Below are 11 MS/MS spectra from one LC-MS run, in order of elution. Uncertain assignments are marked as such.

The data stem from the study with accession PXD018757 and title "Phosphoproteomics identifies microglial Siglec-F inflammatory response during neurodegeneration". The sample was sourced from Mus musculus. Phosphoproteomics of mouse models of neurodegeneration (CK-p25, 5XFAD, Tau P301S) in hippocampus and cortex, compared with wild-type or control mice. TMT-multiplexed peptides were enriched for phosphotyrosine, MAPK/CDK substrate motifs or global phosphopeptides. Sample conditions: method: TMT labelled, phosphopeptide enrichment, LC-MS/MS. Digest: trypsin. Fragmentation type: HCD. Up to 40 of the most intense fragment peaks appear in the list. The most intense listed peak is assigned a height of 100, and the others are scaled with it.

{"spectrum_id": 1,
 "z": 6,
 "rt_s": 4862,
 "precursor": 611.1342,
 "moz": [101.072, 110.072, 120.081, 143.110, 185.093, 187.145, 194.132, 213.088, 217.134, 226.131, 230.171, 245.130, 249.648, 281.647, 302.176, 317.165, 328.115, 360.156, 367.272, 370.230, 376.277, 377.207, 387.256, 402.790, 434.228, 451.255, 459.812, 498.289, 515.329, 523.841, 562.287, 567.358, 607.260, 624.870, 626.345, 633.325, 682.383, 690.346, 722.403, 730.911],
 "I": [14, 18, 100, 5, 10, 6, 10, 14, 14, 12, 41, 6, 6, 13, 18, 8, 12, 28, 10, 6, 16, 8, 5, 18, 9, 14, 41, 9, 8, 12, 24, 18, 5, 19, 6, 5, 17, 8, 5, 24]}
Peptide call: [TMT6plex]-M[Oxidation]GQAGS[Phospho]TISNSHAQPFDFPDDSQNAK[TMT6plex]K[TMT6plex]
Match probability: 50%
Runners-up: [TMT6plex]-M[Oxidation]GQAGST[Phospho]ISNSHAQPFDFPDDSQNAK[TMT6plex]K[TMT6plex] (confidence 20%); [TMT6plex]-M[Oxidation]GQAGSTISNS[Phospho]HAQPFDFPDDSQNAK[TMT6plex]K[TMT6plex] (confidence 15%); [TMT6plex]-M[Oxidation]GQAGSTIS[Phospho]NSHAQPFDFPDDSQNAK[TMT6plex]K[TMT6plex] (confidence 10%)
The site of the modification is ambiguous.
Annotation (best match): 101.07 (immonium Q), 110.07 (immonium H), 120.08 (immonium F), 185.09 (PD-CO internal), 213.09 (PD internal), 217.13 (PF-CO internal), 230.17 (tag ion), 245.13 (PF internal), 328.12 (PDD internal), 360.16 (PFD internal), 367.27 (y2++), 370.23 (b2-CH4SO), 376.28 (y1), 377.21 (b1), 402.79 (y3++), 434.23 (b2), 459.81 (y4++), 498.29 (b3-CH4SO), 515.33 (y5-NH3++), 523.84 (y5++), 562.29 (b3), 567.36 (y6++), 624.87 (y7++), 626.35 (b5-CH4SO), 633.33 (b4), 682.38 (y8++), 690.35 (b5), 722.40 (y9-NH3++), 730.91 (y9++)

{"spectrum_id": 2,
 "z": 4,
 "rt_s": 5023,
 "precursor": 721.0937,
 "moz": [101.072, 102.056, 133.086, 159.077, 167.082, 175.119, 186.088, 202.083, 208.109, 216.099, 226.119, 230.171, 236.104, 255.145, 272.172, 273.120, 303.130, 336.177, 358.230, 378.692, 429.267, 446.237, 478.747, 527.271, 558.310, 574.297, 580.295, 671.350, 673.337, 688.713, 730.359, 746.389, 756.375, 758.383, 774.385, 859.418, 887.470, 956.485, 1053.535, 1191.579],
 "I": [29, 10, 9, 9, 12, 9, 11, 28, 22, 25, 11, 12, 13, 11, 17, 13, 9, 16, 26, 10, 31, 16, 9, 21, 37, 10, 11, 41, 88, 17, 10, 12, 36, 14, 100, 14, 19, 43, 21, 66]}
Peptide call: [TMT6plex]-QAEDTISNASSQLSS[Phospho]PPTSPQSSPR
Match probability: 60%
Runners-up: [TMT6plex]-QAEDTISNASSQLS[Phospho]SPPTSPQSSPR (confidence 15%); [TMT6plex]-QAEDTISNASS[Phospho]QLSSPPTSPQSSPR (confidence 10%); [TMT6plex]-QAEDTISNAS[Phospho]SQLSSPPTSPQSSPR (confidence 10%)
The site of the modification is ambiguous.
Annotation (best match): 101.07 (immonium Q), 102.06 (immonium E), 159.08 (AS internal), 175.12 (y1), 186.09 (NA internal), 202.08 (SN internal), 216.10 (SQ internal), 226.12 (PQ internal), 230.17 (tag ion), 255.15 (y2-NH3), 272.17 (y2), 273.12 (SNA internal), 303.13 (SSQ internal), 336.18 (y6++), 358.23 (b1), 429.27 (b2), 446.24 (y4), 478.75 (y9++), 527.27 (y10++), 558.31 (b3), 574.30 (y5), 671.35 (y6), 673.34 (b4), 746.39 (a5), 756.38 (b5-H2O), 758.38 (y7), 774.39 (b5), 887.47 (b6), 956.49 (y9), 1053.54 (y10)

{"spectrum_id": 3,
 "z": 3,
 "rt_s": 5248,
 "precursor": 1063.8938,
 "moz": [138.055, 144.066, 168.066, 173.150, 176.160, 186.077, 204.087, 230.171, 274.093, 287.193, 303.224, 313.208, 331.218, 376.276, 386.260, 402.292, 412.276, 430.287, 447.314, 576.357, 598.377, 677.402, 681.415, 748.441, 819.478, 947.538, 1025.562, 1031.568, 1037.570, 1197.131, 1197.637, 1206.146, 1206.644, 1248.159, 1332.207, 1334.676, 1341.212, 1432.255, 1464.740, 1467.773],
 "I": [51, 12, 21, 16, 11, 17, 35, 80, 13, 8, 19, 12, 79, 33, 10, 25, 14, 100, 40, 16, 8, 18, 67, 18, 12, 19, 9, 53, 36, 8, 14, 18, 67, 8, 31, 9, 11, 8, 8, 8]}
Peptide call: [TMT6plex]-TVPAT[Phospho]PPRTGSPLTVATGNDQAATEAK[TMT6plex]
Match probability: 80%
Runners-up: [TMT6plex]-TVPATPPRTGS[Phospho]PLTVATGNDQAATEAK[TMT6plex] (confidence 5%)
The site of the modification is ambiguous.
Annotation (best match): 230.17 (tag ion), 303.22 (a1), 331.22 (b1), 376.28 (y1), 402.29 (a2), 412.28 (b2-H2O), 430.29 (b2), 447.31 (y2), 576.36 (y3), 598.38 (b4), 677.40 (y4), 681.42 (b5-H3PO4), 748.44 (y5), 819.48 (y6), 947.54 (y7), 1197.13 (y22-H2O++), 1197.64 (y22-NH3++), 1206.15 (y22++), 1334.68 (y11)

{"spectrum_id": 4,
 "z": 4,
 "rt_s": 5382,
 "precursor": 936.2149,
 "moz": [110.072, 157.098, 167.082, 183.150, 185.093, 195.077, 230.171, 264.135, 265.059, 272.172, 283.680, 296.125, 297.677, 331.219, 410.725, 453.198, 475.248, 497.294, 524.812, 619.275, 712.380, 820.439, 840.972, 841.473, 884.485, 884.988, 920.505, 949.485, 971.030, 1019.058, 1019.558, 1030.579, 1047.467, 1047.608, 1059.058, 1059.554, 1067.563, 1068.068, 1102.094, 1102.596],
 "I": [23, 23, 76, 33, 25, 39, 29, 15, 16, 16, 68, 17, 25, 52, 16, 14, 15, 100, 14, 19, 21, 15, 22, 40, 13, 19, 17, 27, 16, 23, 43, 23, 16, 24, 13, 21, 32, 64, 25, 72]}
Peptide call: [TMT6plex]-TPS[Phospho]PPEEPSPLPS[Phospho]PTASPNHTLAPASPAPVRPR
Match probability: 75%
Runners-up: [TMT6plex]-TPS[Phospho]PPEEPS[Phospho]PLPSPTASPNHTLAPASPAPVRPR (confidence 10%)
The site of the modification is ambiguous.
Annotation (best match): 110.07 (immonium H), 230.17 (tag ion), 272.17 (y2), 331.22 (b1), 453.20 (PPEE internal), 497.29 (b3-H3PO4), 820.44 (b6-H3PO4), 840.97 (y16++), 841.47 (y16++ isotope), 884.49 (y17++), 884.99 (y17++ isotope), 949.49 (b7-H3PO4), 1019.06 (y20++), 1019.56 (y20++ isotope), 1030.58 (y10-NH3), 1047.47 (b7), 1047.61 (y10), 1102.09 (y22-H3PO4++)

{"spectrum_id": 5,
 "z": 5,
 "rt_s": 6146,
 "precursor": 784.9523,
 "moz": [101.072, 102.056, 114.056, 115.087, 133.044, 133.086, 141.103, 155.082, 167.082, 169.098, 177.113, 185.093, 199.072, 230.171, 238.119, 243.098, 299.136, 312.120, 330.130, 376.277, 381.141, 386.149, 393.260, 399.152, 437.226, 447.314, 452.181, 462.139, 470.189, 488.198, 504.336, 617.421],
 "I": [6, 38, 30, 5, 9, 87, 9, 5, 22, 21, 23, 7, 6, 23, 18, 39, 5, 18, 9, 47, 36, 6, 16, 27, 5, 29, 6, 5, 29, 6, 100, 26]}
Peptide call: unknown

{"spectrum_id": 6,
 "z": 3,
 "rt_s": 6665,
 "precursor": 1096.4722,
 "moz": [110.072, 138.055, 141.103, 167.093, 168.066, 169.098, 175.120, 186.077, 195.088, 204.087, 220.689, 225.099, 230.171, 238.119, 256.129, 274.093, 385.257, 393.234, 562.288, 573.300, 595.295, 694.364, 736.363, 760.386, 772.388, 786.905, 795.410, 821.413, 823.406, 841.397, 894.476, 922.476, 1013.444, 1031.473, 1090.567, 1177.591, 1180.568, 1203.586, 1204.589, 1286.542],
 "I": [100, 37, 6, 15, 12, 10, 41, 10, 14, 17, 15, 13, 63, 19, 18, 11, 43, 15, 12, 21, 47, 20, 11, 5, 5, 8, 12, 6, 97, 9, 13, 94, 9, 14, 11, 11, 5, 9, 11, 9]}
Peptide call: [TMT6plex]-YSDVEVPASVTGHS[Phospho]FASDGDSGTC[Carbamidomethyl]S[Phospho]PLR
Match probability: 30%
Runners-up: [TMT6plex]-YSDVEVPASVTGHSFAS[Phospho]DGDSGTC[Carbamidomethyl]S[Phospho]PLR (confidence 25%); [TMT6plex]-YSDVEVPASVT[Phospho]GHSFASDGDSGTC[Carbamidomethyl]S[Phospho]PLR (confidence 10%)
The site of the modification is ambiguous.
Annotation (best match): 110.07 (immonium H), 141.10 (PA-CO internal), 167.09 (GH-CO internal), 169.10 (PA internal), 175.12 (y1), 195.09 (GH internal), 230.17 (tag ion), 238.12 (PAS-H2O internal), 256.13 (PAS internal), 385.26 (y3), 393.23 (b1), 595.30 (b3), 694.36 (b4), 795.41 (a5), 823.41 (b5), 894.48 (a6), 922.48 (b6), 1090.57 (b8), 1177.59 (b9)

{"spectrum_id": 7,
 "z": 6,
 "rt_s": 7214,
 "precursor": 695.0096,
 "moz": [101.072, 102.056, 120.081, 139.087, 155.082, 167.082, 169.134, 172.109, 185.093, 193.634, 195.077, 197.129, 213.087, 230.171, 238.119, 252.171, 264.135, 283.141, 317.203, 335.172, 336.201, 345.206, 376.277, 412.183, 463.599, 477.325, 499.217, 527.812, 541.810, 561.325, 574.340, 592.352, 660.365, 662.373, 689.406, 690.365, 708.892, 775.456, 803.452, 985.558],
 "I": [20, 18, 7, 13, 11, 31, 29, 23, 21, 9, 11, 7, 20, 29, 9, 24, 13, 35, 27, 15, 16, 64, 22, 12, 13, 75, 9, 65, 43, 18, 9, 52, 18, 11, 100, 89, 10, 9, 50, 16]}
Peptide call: [TMT6plex]-SPFEIIS[Phospho]PPASPPEM[Oxidation]TGQRVPSAPGQES[Phospho]PVPDTK[TMT6plex]
Match probability: 40%
Runners-up: [TMT6plex]-SPFEIIS[Phospho]PPAS[Phospho]PPEM[Oxidation]TGQRVPSAPGQESPVPDTK[TMT6plex] (confidence 35%); [TMT6plex]-SPFEIIS[Phospho]PPASPPEM[Oxidation]TGQRVPS[Phospho]APGQESPVPDTK[TMT6plex] (confidence 5%)
The site of the modification is ambiguous.
Annotation (best match): 101.07 (immonium Q), 102.06 (immonium E), 120.08 (immonium F), 155.08 (PG internal), 167.08 (SP-H2O internal), 169.13 (VP-CO internal), 185.09 (SP internal), 197.13 (VP internal), 213.09 (PD internal), 230.17 (tag ion), 283.14 (PGQ internal), 317.20 (b1), 336.20 (y4-H2O++), 345.21 (y4++), 376.28 (y1), 412.18 (PGQE internal), 477.33 (y2), 561.33 (b3), 574.34 (y3-H2O), 592.35 (y3), 662.37 (a4), 689.41 (y4), 690.37 (b4), 775.46 (a5), 803.45 (b5), 985.56 (b7-H3PO4)

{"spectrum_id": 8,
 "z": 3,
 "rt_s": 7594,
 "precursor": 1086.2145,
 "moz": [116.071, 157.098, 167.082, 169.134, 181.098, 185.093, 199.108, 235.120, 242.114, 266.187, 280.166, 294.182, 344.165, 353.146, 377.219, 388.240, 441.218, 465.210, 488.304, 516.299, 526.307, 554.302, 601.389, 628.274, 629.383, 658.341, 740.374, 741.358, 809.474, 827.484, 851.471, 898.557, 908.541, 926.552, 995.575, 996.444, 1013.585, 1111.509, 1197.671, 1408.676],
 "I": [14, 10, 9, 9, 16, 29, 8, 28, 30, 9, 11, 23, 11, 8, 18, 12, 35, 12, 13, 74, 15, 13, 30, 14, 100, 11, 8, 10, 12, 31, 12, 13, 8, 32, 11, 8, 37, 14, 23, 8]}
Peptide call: [TMT6plex]-GTQLPTVSPSPPVM[Oxidation]IPTVPHTEYIEGS[Phospho]P
Match probability: 85%
Chemical formula: C140[13C]4H228N32[15N]O48PS
Share of listed intensity explained: 84%
Order taken from the database: G1-T2, P5-T6, P9-S10, P11-S27
Annotation: 116.07 (y1), 181.10 (PT-H2O internal), 185.09 (y2-H3PO4), 199.11 (PT internal), 235.12 (PH internal), 242.11 (y3-H3PO4), 294.18 (PPV internal), 344.17 (PVM[Oxidation] internal), 388.24 (b2), 441.22 (PPVM[Oxidation] internal), 465.21 (PHTE internal), 488.30 (a3), 516.30 (b3), 554.30 (PPVM[Oxidation]I internal), 601.39 (a4), 628.27 (PHTEY internal), 629.38 (b4), 741.36 (PHTEYI internal), 809.47 (b6-H2O), 827.48 (b6), 898.56 (a7), 908.54 (b7-H2O), 926.55 (b7), 995.58 (b8-H2O), 1013.59 (b8), 1111.51 (y10-H3PO4), 1197.67 (b10), 1408.68 (y13-H3PO4)

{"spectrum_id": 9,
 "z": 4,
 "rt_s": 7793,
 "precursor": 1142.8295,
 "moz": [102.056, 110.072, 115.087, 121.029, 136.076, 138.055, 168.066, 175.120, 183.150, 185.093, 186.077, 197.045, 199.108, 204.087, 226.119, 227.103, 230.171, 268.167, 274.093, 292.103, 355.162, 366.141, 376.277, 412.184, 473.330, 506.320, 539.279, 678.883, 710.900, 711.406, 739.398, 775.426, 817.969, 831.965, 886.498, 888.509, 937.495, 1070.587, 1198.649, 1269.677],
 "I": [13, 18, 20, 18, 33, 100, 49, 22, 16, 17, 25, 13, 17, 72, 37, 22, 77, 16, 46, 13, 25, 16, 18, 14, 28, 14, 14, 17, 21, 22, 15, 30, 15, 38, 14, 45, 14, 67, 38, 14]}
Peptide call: [TMT6plex]-GVHK[TMT6plex]EGS[Phospho]LGDELLPLGYAEPEPQEGASAGAPSPTLELASR
Match probability: 60%
Annotation: 102.06 (immonium E), 110.07 (immonium H), 136.08 (immonium Y), 175.12 (y1), 226.12 (GAP internal), 230.17 (tag ion), 268.17 (PLG internal), 355.16 (EPQ internal), 412.18 (PQEG internal), 710.90 (b10-H3PO4++), 711.41 (b10-H3PO4++ isotope), 775.43 (b11-H3PO4++), 831.97 (b12-H3PO4++), 886.50 (y8), 888.51 (b13-H3PO4++), 937.50 (b13++), 1070.59 (y10), 1198.65 (y12), 1269.68 (y13)

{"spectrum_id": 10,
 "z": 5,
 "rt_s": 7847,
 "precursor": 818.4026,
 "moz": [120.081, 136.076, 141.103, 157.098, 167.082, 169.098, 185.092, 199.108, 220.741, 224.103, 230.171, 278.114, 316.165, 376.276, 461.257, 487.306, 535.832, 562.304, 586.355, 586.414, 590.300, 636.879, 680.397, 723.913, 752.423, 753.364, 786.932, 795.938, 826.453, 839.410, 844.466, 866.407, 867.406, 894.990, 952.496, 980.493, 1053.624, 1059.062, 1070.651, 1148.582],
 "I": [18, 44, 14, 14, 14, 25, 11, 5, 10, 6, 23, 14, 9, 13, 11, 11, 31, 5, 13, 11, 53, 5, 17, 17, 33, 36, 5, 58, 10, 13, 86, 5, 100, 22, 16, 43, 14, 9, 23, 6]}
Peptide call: [TMT6plex]-SGSEYNLPAFM[Oxidation]SLYS[Phospho]PTETPSGSSTTPSSGRPLK[TMT6plex]
Match probability: 60%
Runners-up: [TMT6plex]-SGSEYNLPAFM[Oxidation]S[Phospho]LYSPTETPSGSSTTPSSGRPLK[TMT6plex] (confidence 15%); [TMT6plex]-SGSEYNLPAFM[Oxidation]SLY[Phospho]SPTETPSGSSTTPSSGRPLK[TMT6plex] (confidence 15%); [TMT6plex]-SGSEYNLPAFM[Oxidation]SLYSPT[Phospho]ETPSGSSTTPSSGRPLK[TMT6plex] (confidence 5%)
The site of the modification is ambiguous.
Annotation (best match): 120.08 (immonium F), 136.08 (immonium Y), 141.10 (PA-CO internal), 157.10 (PS-CO internal), 167.08 (PS-H2O internal), 169.10 (PA internal), 185.09 (PS internal), 199.11 (PT internal), 230.17 (tag ion), 278.11 (YN internal), 316.17 (PAF internal), 376.28 (y1), 461.26 (b3), 487.31 (y7++), 535.83 (y8++), 562.30 (a4), 586.36 (y9++), 586.41 (y3), 590.30 (b4), 636.88 (y10++), 680.40 (y11++), 723.91 (y12++), 752.42 (y13++), 753.36 (b5), 786.93 (y14-H2O++), 795.94 (y14++), 839.41 (a6), 844.47 (y15++), 867.41 (b6), 894.99 (y16++), 952.50 (a7), 980.49 (b7), 1053.62 (y8-NH3), 1070.65 (y8), 1148.58 (b9)

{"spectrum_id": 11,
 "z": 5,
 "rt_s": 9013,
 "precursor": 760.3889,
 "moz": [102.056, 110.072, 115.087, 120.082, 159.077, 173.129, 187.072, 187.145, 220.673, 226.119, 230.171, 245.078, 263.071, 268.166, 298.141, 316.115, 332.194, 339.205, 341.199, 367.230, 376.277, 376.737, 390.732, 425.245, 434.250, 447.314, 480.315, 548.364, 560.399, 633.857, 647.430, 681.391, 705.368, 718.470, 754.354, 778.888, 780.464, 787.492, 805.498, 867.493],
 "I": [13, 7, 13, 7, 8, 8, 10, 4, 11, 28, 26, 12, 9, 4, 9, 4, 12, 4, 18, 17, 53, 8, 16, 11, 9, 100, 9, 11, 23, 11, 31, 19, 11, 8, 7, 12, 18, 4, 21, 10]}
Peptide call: [TMT6plex]-HLSNVSSTGS[Phospho]IDM[Oxidation]VDSPQLATLADEVSASLAK[TMT6plex]
Match probability: 35%
Runners-up: [TMT6plex]-HLSNVSS[Phospho]TGSIDM[Oxidation]VDSPQLATLADEVSASLAK[TMT6plex] (confidence 30%); [TMT6plex]-HLSNVSST[Phospho]GSIDM[Oxidation]VDSPQLATLADEVSASLAK[TMT6plex] (confidence 25%)
The site of the modification is ambiguous.
Annotation (best match): 102.06 (immonium E), 110.07 (immonium H), 159.08 (TG internal), 187.07 (AD internal), 226.12 (PQ internal), 230.17 (tag ion), 245.08 (DE internal), 263.07 (DM[Oxidation] internal), 316.12 (ADE internal), 332.19 (b4-H2O++), 339.21 (PQL internal), 341.20 (b4++), 367.23 (b1), 376.28 (y1), 390.73 (b5++), 425.25 (b6-H2O++), 434.25 (b6++), 447.31 (y2), 480.32 (b2), 560.40 (y3), 647.43 (y4), 681.39 (b4), 705.37 (b12-H3PO4++), 718.47 (y5), 754.35 (b12++), 778.89 (b13-H3PO4++), 780.46 (b5), 787.49 (y6-H2O), 805.50 (y6), 867.49 (b6)